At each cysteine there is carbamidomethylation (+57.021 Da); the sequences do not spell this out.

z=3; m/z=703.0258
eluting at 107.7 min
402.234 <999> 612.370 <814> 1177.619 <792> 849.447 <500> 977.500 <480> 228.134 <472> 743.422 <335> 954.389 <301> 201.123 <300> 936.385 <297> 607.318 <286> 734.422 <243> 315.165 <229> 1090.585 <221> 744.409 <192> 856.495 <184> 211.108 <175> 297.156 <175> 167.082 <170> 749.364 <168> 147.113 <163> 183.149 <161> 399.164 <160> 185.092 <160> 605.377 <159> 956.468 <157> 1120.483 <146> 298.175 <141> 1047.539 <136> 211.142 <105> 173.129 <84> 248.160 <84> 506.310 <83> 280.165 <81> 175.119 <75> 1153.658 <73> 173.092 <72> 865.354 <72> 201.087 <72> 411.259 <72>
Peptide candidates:
* ASNSQHGNSAPSLLMPLPGTK 90%
Mods: none
Formula: C89H147N27O30S
Mass error: +1.3 ppm
Intensity explained: 32%
Bonds covered: 6 of 20
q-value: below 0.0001
Neutral mass: 2106.056 Da
Order not shown by the fragments: A1-A10, P11-L13, L14-M15, P16-L17, P18-G19
Peak identities: y1 (147.113), y2 (248.160), y6-17^2 (298.175), y4 (402.234), int PSLL (411.259), y6 (612.370), y8 (856.495), b9-18 (865.354), b10-18 (936.385), b12-18 (1120.483), y11 (1153.658)

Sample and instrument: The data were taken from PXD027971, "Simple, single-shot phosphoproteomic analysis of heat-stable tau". Species listed for the study: Macaca mulatta and Rattus norvegicus. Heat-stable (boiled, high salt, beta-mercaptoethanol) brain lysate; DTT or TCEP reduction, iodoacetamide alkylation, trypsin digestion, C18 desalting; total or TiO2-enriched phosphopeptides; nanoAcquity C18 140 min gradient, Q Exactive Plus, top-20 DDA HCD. Sample conditions: material: dorsolateral prefrontal cortex; time: 7 years of age; age group: young; extract: heat-stable fraction, total lysate (unenriched). enzyme=trypsin.